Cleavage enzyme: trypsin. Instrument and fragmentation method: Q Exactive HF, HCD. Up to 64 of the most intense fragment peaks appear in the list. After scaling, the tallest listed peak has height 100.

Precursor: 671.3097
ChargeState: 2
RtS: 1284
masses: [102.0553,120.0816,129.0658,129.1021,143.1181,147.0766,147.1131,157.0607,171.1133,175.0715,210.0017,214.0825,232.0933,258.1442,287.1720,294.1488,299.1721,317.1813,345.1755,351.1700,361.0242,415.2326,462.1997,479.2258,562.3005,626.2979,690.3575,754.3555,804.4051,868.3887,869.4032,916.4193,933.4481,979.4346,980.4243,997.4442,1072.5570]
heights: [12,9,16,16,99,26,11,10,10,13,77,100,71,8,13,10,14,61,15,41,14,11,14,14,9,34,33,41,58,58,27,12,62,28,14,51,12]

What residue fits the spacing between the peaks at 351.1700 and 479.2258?
A difference of 128.0558 is observed; it matches glutamine (Q), residue mass 128.0586.

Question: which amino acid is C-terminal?
Lysine, i.e. K.

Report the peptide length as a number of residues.
13 residues in total.

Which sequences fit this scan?
SSGIENGAFQGM(ox)K
Match confidence: 0.99
Not ruled out: none

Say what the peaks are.
b3-H2O	214.0825
int(GI-CO)	143.1181
b3	232.0933
y9-CH4SO	933.4481
a4	317.1813
y8-CH4SO	804.4051
y9	997.4442
y3	351.1700
y7	754.3555
y5	626.2979
y7-CH4SO	690.3575
y9-H2O	979.4346
a2	147.0766
y1-H2O	129.1021
int(GA)	129.0658
b4	345.1755
y9-NH3	980.4243
y4-NH3	462.1997
y4	479.2258
b2	175.0715
y3-CH4SO	287.1720
imm E	102.0553
y1	147.1131
y4-CH4SO	415.2326
y2	294.1488
b2-H2O	157.0607
int(GI)	171.1133
y5-CH4SO	562.3005
imm F	120.0816
int(SGI)	258.1442

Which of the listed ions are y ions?
y1, y2, y3, y4, y5, y7 and y9.